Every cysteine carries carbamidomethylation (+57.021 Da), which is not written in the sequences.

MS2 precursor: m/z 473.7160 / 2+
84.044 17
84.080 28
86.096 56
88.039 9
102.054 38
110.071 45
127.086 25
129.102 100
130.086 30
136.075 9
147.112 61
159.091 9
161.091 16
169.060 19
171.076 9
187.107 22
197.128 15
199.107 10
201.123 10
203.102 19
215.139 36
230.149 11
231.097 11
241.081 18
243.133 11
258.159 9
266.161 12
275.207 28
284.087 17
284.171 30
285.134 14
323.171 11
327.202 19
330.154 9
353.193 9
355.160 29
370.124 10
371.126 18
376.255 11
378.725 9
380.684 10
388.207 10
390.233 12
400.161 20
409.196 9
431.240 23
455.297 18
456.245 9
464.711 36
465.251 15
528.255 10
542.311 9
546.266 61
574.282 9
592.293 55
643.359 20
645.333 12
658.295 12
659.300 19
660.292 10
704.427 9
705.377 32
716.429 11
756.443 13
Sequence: EGDVDFHK [secure]
Mods: none; Chemical formula: C41H59N11O15; Calculated mass: 945.4192 Da; Mass error: -1.9 ppm; Share of listed intensity explained: 45%; Bond coverage: 7 of 7; Measured neutral mass: 945.417 Da; Residues whose order the peaks leave open: none
Fragment ions: Imm-E-H2O 84.04, Imm-K-NH3 84.08, Imm-D 88.04, a1 102.05, Imm-H 110.07, y1-H2O 129.10, y1-NH3 130.09, y1 147.11, b2-H2O 169.06, y2-H2O 266.16, b3-H2O 284.09, y2 284.17, y5²⁺ 323.17, y6²⁺ 380.68, internal-DFH 400.16, y7²⁺ 409.20, y3 431.24, parent-H2O²⁺ 464.71, y4-H2O 528.26, y4 546.27, y5 645.33

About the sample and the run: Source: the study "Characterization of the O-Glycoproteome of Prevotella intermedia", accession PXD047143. Sample: Prevotella intermedia ATCC 25611 = DSM 20706. Enzymatic digestion was performed using trypsin. Spectrometer: Orbitrap Fusion Lumos.